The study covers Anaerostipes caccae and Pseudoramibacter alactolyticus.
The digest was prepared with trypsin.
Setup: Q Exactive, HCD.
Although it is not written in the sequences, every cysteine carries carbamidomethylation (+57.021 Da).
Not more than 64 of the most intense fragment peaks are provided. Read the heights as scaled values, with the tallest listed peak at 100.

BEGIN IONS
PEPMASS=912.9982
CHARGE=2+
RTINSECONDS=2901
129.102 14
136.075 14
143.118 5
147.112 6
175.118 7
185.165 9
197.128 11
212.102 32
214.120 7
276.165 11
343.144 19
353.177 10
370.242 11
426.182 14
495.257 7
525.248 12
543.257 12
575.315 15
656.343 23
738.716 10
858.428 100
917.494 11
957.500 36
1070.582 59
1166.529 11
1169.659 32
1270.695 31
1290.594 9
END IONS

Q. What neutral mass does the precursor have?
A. 1823.982 Da, the result of (m/z minus 1.00728) times 2.

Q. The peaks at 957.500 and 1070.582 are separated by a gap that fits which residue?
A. The observed gap, 113.082, agrees with the residue mass of leucine or isoleucine (L/I), 113.084.

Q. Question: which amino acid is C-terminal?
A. R, arginine.

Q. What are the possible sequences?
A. VLPNMTVLVPADAVETR (secure, 99%)

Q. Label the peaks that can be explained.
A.
- y1, 175.12
- a2, 185.17
- internal VP, 197.13
- internal PN, 212.10
- y2, 276.17
- internal PNM, 343.14
- internal PNMTV, 543.26
- y5, 575.32
- b6, 656.34
- y8, 858.43
- y9, 957.50
- y10, 1070.58
- y11, 1169.66
- y12, 1270.70